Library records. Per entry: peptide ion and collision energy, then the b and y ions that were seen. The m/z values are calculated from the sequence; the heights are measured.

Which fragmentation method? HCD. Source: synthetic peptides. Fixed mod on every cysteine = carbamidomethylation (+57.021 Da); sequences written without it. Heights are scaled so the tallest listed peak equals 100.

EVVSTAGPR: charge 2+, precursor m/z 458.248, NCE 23
588.310 / 100 <y6>
687.378 / 77 <y7>
329.193 / 39 <y3>
400.230 / 39 <y4>
229.118 / 38 <b2>
501.278 / 34 <y5>
344.193 / 12 <y7^2+>
328.187 / 11 <b3>
294.659 / 6 <y6^2+>
272.172 / 5 <y2>
415.219 / 2 <b4>
251.143 / 2 <y5^2+>
175.119 / 2 <y1>
587.304 / 1 <b6>
786.447 / 1 <y8>
393.727 / 1 <y8^2+>

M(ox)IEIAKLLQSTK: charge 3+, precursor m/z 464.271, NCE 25
565.843 / 100 <y10^2+>
501.321 / 31 <y9^2+>
622.385 / 24 <y11^2+>
444.779 / 24 <y8^2+>
576.335 / 20 <y5>
463.251 / 17 <y4>
689.419 / 16 <y6>
261.127 / 11 <b2>
335.193 / 7 <y3>
390.169 / 7 <b3>
409.261 / 6 <y7^2+>
345.213 / 5 <y6^2+>
147.113 / 5 <y1>
888.551 / 4 <y8>
503.253 / 4 <b4>
574.291 / 3 <b5>
817.514 / 3 <y7>
248.160 / 2 <y2>
815.470 / 2 <b7>
408.238 / 2 <b7^2+>
288.671 / 2 <y5^2+>
702.385 / 1 <b6>
528.810 / 1 <b9^2+>
351.696 / 1 <b6^2+>
928.554 / 1 <b8>
572.326 / 1 <b10^2+>
1001.635 / 1 <y9>

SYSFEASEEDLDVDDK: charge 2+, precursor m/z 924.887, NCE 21
1164.490 / 100 <y10>
1235.527 / 66 <y11>
1364.570 / 44 <y12>
948.416 / 34 <y8>
377.167 / 24 <y3>
1598.670 / 24 <y14>
591.262 / 21 <y5>
1077.458 / 21 <y9>
1511.638 / 21 <y13>
251.103 / 19 <b2>
1258.511 / 16 <b11>
799.839 / 15 <y14^2+>
476.235 / 14 <y4>

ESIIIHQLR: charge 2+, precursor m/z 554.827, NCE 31
666.405 / 100 <y5>
553.320 / 99 <y4>
779.489 / 65 <y6>
330.166 / 26 <b3>
416.262 / 23 <y3>
390.248 / 18 <y6^2+>
217.082 / 18 <b2>
277.164 / 16 <y4^2+>
446.790 / 13 <y7^2+>
333.706 / 13 <y5^2+>
892.573 / 12 <y7>
443.250 / 10 <b4>
490.306 / 9 <y8^2+>
175.119 / 8 <y1>
288.203 / 8 <y2>
821.452 / 2 <b7>
693.393 / 2 <b6>
979.605 / 2 <y8>

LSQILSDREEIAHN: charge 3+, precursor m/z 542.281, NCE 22
592.289 / 100 <y10^2+>
712.860 / 86 <y12^2+>
648.831 / 86 <y11^2+>
756.376 / 71 <y13^2+>
535.747 / 64 <y9^2+>
201.123 / 36 <b2>
329.182 / 23 <b3>
442.266 / 17 <b4>
492.231 / 11 <y8^2+>
133.061 / 9 <y1>
555.350 / 6 <b5>
341.157 / 3 <y3>
270.120 / 3 <y2>
434.717 / 3 <y7^2+>
586.301 / 3 <b10^2+>
583.283 / 3 <y5>
454.241 / 2 <y4>
746.891 / 2 <b13^2+>
521.780 / 1 <b9^2+>
457.259 / 1 <b8^2+>
712.326 / 1 <y6>
642.382 / 1 <b6>
642.843 / 1 <b11^2+>
1171.595 / 1 <b10>
292.145 / 1 <y5^2+>